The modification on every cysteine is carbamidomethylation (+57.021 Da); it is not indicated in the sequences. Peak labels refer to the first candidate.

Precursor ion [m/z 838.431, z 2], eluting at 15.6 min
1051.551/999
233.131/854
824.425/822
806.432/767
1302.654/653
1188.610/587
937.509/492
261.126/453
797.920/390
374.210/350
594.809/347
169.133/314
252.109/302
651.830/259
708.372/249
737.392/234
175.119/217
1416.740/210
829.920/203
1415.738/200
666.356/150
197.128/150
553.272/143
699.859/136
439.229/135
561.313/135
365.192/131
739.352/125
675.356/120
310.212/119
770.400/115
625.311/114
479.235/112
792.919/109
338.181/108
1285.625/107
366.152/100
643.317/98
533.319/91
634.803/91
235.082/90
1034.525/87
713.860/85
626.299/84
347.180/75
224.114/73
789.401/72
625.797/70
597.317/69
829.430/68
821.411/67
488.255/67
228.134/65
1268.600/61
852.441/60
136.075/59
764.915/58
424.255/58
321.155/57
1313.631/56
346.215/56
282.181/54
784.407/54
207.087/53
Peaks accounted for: 175.119 (y1+), 338.181 (y2+), 439.229 (y3+), 553.272 (y4+), 666.356 (y5+), 737.392 (y6+), 824.425 (y7+), 937.509 (y8+), 1051.551 (y9+), 1188.610 (y10+), 594.809 (y10++), 1302.654 (y11+), 651.830 (y11++), 1415.738 (y12+), 708.372 (y12++), 764.915 (y13++), 261.126 (b2+), 374.210 (b3+), 488.255 (b4+), 625.311 (b5+), 739.352 (b6+), 852.441 (b7+), 321.155 (y2-NH3+), 1034.525 (y9-NH3+), 1285.625 (y11-NH3+), 643.317 (y11-NH3++), 699.859 (y12-NH3++), 197.128 (b2-CH4SO+), 310.212 (b3-CH4SO+), 424.255 (b4-CH4SO+), 561.313 (b5-CH4SO+), 675.356 (b6-CH4SO+), 233.131 (a2+), 346.215 (a3+), 597.317 (a5+), 806.432 (parent-CH4SO++), 829.430 (parent-H2O++), 829.920 (parent-NH3++), 224.114 (NH-CO internal), 228.134 (IN internal), 252.109 (NH internal), 365.192 (INH internal), 366.152 (NHN internal), 479.235 (INHN internal), 136.075 (immonium Y), 1416.740 (y12+ isotope)
Proposed sequence: M(+15.99)IINHNISALNTYR (0.99)
Mods: oxidation on M1 | Formula: C72H118N22O22S | Intensity explained: 85% | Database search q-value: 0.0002 | From protein: Flagellin (fla, L7VMT1) | Residues: 1-14 | Taxon: Thermoclostridium stercorarium | Neutral mass: 1674.847 Da

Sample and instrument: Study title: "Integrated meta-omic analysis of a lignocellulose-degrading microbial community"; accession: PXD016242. Conditions of this sample: organism: SEM1b microbial consortium (Ruminiclostridium thermocellum, Coprothermobacter proteolyticus, Methanothermobacter thermautotrophicus and others); material: cells from culture; medium: spruce cellulose medium; time: 18 h. Digestion was done with trypsin. Data were collected with HCD fragmentation on Q Exactive.